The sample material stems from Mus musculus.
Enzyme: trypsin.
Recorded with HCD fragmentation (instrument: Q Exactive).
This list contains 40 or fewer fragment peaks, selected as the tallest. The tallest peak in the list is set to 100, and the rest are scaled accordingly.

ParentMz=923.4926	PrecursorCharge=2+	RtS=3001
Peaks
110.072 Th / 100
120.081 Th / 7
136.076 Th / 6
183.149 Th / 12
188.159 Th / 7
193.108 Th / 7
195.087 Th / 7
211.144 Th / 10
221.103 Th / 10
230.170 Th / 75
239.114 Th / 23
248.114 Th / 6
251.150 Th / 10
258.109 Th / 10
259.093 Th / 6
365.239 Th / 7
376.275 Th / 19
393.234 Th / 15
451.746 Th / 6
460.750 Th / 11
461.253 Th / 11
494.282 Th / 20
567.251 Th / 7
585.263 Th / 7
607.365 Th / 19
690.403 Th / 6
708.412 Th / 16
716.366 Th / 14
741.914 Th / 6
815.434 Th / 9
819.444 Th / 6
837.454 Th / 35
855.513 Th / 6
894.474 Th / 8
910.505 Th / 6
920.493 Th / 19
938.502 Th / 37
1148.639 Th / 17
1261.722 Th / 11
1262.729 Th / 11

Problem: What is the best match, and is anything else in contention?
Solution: (tmt)-YTLTETPLLHTAQE
Confidence: 99%

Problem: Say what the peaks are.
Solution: imm H (110.072), whole tag (230.170), b6 (938.502), b5 (837.454), int. HT (239.114), b2 (494.282), b3 (607.365), b6-H2O (920.493), b8 (1148.639), b4 (708.412), b1 (393.234), int. PL-CO (183.149), b9 13C (1262.729), b9 (1261.722), int. HT-H2O (221.103), int. PL (211.144), int. LH (251.150), y2-H2O (258.109), y5 (585.263), a1 (365.239), y5-H2O (567.251), b4-H2O (690.403), imm Y (136.076), y2-NH3 (259.093), b5-H2O (819.444), a6 (910.505)

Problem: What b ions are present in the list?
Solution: b1, b2, b3, b4, b5, b6, b8 and b9.

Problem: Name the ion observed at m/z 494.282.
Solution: Identity of m/z 494.282: b2 - the first 2 residues (YT), charge 1+.

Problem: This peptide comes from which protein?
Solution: Nebulin (Neb, A0A571BF58), residues 4915 to 4928.